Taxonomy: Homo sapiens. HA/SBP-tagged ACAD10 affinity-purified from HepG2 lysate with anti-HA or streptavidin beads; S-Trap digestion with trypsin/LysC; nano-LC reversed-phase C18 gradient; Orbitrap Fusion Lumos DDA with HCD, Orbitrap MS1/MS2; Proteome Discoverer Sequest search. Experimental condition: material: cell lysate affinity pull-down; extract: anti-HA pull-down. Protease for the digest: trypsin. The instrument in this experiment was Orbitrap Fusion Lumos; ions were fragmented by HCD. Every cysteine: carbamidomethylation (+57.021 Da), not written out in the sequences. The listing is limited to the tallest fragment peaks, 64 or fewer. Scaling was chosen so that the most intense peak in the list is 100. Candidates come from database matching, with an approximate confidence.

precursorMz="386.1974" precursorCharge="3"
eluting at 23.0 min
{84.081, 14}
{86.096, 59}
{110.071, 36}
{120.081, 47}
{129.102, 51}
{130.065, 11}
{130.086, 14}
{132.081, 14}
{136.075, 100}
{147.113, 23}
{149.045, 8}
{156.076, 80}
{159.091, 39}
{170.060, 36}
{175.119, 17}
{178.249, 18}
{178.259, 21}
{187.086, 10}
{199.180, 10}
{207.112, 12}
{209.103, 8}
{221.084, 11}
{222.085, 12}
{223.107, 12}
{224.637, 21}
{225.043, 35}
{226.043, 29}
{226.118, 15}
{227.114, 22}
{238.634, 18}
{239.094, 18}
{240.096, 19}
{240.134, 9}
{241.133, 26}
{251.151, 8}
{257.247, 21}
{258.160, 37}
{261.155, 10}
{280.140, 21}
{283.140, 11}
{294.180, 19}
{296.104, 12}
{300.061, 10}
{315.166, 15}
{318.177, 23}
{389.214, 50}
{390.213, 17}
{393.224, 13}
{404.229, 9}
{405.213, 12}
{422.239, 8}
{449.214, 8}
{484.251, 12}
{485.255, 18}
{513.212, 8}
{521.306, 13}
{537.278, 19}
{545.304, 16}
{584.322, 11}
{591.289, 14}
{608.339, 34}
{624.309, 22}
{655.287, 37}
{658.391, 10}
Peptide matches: {"AAHLM[Oxidation]DLAGNK": "99%"}
PTMs: oxidation on M5; Molecular formula: C48H81N15O16S; Theoretical neutral mass: 1155.5706 Da; Mass error: -0.2 ppm; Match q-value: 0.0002; Taxon: Homo sapiens; Order not fixed by the main ion series: A1-H3, M5-D6
Ions assigned: 84.081 -> immonium K-NH3, 86.096 -> immonium L/I, 110.071 -> immonium H, 129.102 -> y1-H2O, 130.086 -> y1-NH3, 147.113 -> y1, 261.155 -> y2, 280.140 -> b3, 318.177 -> y3, 389.214 -> y4, 393.224 -> b4, 513.212 -> internal HLM[Oxidation]D, 591.289 -> b6-CH4SO, 655.287 -> b6